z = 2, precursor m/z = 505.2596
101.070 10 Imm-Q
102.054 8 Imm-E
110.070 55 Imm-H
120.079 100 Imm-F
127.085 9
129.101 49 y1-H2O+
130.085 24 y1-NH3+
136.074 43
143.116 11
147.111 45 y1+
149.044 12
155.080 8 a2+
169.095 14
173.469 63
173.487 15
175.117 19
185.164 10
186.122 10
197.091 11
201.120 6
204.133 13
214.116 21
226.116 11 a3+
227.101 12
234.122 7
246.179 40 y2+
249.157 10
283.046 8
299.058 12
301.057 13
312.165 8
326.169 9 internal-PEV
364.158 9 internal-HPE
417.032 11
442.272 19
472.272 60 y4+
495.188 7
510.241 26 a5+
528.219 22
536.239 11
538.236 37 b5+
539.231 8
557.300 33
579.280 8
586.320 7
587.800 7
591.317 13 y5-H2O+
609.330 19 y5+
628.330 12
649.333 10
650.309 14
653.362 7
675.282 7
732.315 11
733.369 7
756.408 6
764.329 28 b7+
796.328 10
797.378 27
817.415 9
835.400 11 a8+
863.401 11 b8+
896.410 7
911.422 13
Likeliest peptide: [Gln->pyro-Glu]-QAAFHPEVK (99%)
Molecular formula: C47H68N12O13 | Calculated mass: 1008.5029 Da | Precursor error: +1.7 ppm | Intensity explained: 49% | Bonds covered: 4 of 8 | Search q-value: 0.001 | Neutral mass: 1008.505 Da | Residues whose order the peaks leave open: Q1-F4, P6-E7

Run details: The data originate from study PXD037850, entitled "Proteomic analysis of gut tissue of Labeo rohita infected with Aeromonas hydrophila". The sample derives from Labeo rohita. Proteins were digested with trypsin. The instrument in this experiment was Orbitrap Fusion; ions were fragmented by HCD.